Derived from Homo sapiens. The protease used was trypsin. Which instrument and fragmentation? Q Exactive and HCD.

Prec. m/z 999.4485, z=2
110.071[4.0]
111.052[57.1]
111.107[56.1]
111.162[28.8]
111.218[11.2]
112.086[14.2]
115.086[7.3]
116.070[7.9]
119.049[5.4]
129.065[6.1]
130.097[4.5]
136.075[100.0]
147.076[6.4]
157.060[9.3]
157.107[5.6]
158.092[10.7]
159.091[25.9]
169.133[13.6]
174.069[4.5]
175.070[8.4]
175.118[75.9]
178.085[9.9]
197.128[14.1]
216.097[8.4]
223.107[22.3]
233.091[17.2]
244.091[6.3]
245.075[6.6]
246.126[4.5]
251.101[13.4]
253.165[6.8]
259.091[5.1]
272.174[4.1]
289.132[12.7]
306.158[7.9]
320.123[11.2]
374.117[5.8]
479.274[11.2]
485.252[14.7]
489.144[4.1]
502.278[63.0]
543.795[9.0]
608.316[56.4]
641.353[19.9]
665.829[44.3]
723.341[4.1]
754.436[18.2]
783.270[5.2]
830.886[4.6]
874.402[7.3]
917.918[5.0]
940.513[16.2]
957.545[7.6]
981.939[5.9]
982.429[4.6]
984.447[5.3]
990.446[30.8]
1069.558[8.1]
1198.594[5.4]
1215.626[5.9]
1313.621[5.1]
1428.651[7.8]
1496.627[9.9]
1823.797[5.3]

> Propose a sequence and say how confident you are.
YSSSQDDEEWLRPVMR
Assignment confidence: confident, 99%

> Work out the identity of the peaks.
Imm-R-NH3 (112.086) | Imm-Y (136.075) | int. SS-CO (147.076) | int. SS-H2O (157.060) | y1-H2O (157.107) | y1-NH3 (158.092) | Imm-W (159.091) | int. PV-CO (169.133) | int. SS (175.070) | y1 (175.118) | int. PV (197.128) | int. SQ (216.097) | a2 (223.107) | b2-H2O (233.091) | int. QD (244.091) | int. DE (245.075) | b2 (251.101) | int. EE (259.091) | y2-NH3 (289.132) | y2 (306.158) | b3-H2O (320.123) | int. DEE (374.117) | y4-NH3 (485.252) | int. DDEE (489.144) | y4 (502.278) | y8²⁺ (543.795) | y9²⁺ (608.316) | y5-NH3 (641.353) | y10²⁺ (665.829) | y11²⁺ (723.341) | y6-NH3 (754.436) | b7 (783.270) | y13²⁺ (830.886) | y14²⁺ (874.402) | y15²⁺ (917.918) | y7-NH3 (940.513) | y7 (957.545) | p-H2O²⁺ (990.446) | y8-NH3 (1069.558) | y9-NH3 (1198.594) | y9 (1215.626) | y10-NH3 (1313.621) | y11-NH3 (1428.651) | b12 (1496.627) | b15 (1823.797)

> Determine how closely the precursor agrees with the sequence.
Compared with the calculated m/z (999.4547), the error amounts to -6.2 ppm.

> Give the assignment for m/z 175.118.
Ion: y1. m/z: 175.118. Corresponds to the last residue (R), charge 1+.